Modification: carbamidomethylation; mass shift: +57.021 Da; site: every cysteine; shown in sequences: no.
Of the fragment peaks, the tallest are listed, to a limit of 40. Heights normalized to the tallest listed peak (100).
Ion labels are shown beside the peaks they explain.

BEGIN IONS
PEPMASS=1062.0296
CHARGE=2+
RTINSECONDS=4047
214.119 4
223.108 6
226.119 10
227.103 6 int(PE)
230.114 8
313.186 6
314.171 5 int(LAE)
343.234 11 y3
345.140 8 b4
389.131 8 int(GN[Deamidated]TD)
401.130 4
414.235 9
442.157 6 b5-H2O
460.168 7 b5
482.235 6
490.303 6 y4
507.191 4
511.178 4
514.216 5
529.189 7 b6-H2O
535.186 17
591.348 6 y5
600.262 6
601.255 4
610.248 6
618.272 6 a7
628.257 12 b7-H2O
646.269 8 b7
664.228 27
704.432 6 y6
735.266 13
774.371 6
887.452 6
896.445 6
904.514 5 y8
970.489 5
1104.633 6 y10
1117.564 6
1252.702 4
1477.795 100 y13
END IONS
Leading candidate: AGN[Deamidated]TDSVPEFSLAEITFPVK
Match confidence: 0.85
PTMs: deamidation on N3 | Monoisotopic mass: 2122.0470 Da | Explained intensity: 56% | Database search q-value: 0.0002 | Source protein: Tyrosine--tRNA ligase (tyrS, P73141) | Taxon: Synechocystis sp.

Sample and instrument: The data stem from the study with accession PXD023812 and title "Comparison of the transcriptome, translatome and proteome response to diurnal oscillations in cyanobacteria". Sample species: Synechocystis sp. PCC 6803 substr. GT-I. Sample conditions: strain: PCC 6803 substrain GT-I; material: cells; medium: BG-11; setting: turbidostat photobioreactor, artificial day-night light regime, 7% CO2. The peptides come from proteins digested with trypsin. Spectra were recorded on Q Exactive HF using HCD fragmentation.